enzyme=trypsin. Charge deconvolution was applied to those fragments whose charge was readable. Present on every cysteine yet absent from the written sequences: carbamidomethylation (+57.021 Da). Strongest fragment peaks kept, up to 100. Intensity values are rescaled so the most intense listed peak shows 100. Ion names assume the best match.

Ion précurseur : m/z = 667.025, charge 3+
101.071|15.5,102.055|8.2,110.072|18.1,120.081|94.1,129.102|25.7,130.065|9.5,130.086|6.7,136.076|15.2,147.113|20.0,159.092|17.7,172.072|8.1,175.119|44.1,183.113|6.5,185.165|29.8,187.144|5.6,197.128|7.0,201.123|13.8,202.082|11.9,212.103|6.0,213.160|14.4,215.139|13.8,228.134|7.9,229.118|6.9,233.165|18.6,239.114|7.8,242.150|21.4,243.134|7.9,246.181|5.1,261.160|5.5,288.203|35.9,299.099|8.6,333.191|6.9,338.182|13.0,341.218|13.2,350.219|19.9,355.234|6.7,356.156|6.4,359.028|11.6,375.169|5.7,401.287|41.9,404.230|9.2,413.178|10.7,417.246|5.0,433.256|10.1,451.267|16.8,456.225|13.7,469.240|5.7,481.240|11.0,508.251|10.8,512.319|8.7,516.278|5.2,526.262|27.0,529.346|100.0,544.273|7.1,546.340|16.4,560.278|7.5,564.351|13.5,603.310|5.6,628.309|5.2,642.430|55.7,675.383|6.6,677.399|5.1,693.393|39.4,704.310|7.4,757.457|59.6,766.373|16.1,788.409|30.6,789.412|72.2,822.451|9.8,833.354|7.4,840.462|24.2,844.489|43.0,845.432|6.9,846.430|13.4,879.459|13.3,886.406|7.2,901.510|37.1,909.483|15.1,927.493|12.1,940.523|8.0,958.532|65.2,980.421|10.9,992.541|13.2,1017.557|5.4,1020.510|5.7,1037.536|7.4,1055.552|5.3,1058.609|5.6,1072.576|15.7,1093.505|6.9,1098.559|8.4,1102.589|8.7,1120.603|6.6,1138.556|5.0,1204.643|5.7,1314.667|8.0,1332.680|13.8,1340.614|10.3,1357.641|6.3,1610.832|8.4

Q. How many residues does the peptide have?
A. 18 residues.

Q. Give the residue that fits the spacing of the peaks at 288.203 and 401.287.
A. Observed difference: 113.084. Matching residue: leucine or isoleucine (L/I). Residue mass: 113.084.

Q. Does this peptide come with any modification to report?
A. Nope.

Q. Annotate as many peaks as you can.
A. 175.12 = y1 +R | 288.20 = y2 +L | 401.29 = y3 +I | 529.35 = y4 +Q | 642.43 = y5 +I | 757.46 = y6 +D | 844.49 = y7 +S | 901.51 = y8 +G | 958.53 = y9 +G | 1072.58 = y10 +N | 213.16 = b2 +IV | 350.22 = b3 +H | 451.27 = b4 +T | 564.35 = b5 +I | 693.39 = b6 +E | 840.46 = b7 +F | 927.49 = b8 +S | 1098.56 = b10 +NG | 1357.64 = b13 +GSD | 512.32 = y4-NH3 | 940.52 = y9-H2O | 1055.55 = y10-NH3 | 433.26 = b4-H2O | 546.34 = b5-H2O | 675.38 = b6-H2O | 822.45 = b7-H2O | 909.48 = b8-H2O | 1138.56 = b11-NH3 | 1340.61 = b13-NH3 | 185.17 = a2 | 172.07 = NG internal | 187.14 = TI-CO internal | 197.13 = TI-H2O internal | 201.12 = DI-CO internal | 202.08 = SN internal | 215.14 = TI internal | 229.12 = DI internal | 239.11 = HT internal | 242.15 = IQ internal | 243.13 = IE internal | 338.18 = VHT internal | 355.23 = IQI internal | 481.24 = HTIE internal | 101.07 = immonium Q | 102.06 = immonium E | 110.07 = immonium H | 120.08 = immonium F

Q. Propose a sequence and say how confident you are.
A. IVHTIEFSNGGSDIQILR (0.99)